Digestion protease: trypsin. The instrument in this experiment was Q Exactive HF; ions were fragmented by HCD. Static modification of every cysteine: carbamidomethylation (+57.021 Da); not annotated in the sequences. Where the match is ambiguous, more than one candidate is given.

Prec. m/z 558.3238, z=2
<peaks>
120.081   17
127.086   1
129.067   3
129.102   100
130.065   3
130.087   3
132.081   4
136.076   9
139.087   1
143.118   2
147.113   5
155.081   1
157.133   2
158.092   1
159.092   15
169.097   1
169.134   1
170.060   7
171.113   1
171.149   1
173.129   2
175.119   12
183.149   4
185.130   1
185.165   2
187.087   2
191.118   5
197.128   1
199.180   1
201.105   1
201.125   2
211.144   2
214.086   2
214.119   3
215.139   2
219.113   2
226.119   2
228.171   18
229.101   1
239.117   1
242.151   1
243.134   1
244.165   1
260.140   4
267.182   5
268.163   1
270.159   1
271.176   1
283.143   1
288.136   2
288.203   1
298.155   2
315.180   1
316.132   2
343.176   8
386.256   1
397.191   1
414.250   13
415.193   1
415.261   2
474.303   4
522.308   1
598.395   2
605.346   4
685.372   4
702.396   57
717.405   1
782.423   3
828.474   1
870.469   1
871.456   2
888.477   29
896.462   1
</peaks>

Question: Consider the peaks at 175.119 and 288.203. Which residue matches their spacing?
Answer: Gap of 113.084 observed, consistent with residue mass 113.084 for leucine or isoleucine (L/I).

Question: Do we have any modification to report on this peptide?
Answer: The answer is no.

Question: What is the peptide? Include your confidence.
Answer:
* VKWPMSVIR (confidence 0.99)

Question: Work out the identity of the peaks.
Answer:
mz,ion
158.092,y1-NH3
159.092,imm(W)
175.119,y1
201.105,int PM-CO
211.144,b2-NH3
228.171,b2
229.101,int PM
271.176,y2-NH3
288.203,y2
315.180,int KW
316.132,int PMS
386.256,a3
414.250,b3
474.303,y4
605.346,y5
685.372,y6-NH3
702.396,y6
870.469,y7-H2O
871.456,y7-NH3
888.477,y7

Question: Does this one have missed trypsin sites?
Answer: 1, after K2.

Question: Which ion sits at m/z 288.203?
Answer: m/z 288.203 is assigned as y2, that is, the last 2 residues (IR), charge 1+.

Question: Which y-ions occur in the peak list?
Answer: y1, y2, y4, y5, y6 and y7.

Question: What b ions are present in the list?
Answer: b2 and b3.